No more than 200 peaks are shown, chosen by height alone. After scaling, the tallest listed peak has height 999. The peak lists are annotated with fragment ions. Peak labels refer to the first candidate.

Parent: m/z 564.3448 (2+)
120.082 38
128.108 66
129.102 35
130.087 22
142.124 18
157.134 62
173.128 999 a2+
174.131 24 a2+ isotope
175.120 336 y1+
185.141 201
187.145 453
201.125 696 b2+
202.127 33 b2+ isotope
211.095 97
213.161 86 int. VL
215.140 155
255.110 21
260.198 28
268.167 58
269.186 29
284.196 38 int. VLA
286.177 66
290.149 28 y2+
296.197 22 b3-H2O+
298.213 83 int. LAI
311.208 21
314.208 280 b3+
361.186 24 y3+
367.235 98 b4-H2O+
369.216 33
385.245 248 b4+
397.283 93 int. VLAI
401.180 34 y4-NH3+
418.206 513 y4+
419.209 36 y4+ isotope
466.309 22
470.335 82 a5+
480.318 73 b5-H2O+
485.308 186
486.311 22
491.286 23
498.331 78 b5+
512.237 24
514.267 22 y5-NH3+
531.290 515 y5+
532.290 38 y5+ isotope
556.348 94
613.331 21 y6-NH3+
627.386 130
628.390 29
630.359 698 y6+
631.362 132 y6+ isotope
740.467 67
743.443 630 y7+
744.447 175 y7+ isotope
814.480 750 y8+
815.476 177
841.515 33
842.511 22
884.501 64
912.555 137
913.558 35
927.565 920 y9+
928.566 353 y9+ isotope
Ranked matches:
#1 TVLAIVLGADR (99%)
Modified residues: none; Protein match: D-alanyl-D-alanine carboxypeptidase (BruAb1_2011, Q57AM1); Position in protein: 237-247

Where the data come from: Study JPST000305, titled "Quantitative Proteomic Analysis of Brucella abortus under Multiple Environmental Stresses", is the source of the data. The sample comes from Brucella abortus. Recorded for this sample: strain: 104-M; material: cells. Protein digestion was performed with trypsin. Recorded on Q Exactive.